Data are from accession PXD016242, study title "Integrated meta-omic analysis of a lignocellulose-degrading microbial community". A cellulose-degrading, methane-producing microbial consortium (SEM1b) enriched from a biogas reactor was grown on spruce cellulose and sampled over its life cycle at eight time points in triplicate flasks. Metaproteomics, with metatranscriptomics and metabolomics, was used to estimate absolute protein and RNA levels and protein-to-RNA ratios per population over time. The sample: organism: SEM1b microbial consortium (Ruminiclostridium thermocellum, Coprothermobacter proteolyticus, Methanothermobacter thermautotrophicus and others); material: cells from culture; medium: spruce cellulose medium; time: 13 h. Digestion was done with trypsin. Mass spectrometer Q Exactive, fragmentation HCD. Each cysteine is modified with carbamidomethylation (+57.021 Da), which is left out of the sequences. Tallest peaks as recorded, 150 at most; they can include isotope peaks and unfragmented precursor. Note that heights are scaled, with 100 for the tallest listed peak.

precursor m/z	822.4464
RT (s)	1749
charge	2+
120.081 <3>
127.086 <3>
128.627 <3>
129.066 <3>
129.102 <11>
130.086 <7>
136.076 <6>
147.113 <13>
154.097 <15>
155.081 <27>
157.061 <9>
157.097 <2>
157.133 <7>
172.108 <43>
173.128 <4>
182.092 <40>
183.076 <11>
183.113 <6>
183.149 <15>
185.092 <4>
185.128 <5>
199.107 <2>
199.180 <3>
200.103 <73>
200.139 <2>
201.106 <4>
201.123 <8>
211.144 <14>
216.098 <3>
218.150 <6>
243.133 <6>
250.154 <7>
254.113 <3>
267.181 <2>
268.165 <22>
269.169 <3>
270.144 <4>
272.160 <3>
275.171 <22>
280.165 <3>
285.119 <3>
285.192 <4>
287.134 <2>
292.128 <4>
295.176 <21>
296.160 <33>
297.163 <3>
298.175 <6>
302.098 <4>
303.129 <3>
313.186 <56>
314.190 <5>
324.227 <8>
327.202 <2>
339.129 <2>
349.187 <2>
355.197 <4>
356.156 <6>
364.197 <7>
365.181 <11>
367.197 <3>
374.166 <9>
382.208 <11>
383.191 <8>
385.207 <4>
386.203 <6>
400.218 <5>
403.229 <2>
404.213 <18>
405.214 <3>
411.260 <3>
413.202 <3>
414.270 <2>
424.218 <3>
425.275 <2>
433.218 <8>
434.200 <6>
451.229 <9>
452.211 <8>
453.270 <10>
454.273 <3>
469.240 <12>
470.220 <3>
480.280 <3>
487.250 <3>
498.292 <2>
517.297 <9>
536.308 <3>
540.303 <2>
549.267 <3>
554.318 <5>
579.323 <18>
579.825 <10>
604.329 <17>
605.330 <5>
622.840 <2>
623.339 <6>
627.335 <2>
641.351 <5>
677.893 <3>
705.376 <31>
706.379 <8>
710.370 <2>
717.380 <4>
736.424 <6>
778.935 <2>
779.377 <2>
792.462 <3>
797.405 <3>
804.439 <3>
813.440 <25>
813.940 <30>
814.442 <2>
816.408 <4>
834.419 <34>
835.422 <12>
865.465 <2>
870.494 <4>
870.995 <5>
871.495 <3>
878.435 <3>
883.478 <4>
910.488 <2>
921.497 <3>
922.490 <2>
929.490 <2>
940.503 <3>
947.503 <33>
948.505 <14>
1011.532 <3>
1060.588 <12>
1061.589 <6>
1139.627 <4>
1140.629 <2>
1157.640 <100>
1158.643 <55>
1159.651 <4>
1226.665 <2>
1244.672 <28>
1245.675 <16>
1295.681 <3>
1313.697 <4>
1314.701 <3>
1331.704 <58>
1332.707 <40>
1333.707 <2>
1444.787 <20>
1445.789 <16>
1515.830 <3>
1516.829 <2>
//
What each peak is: nothing assigned
Proposed sequence: no confident match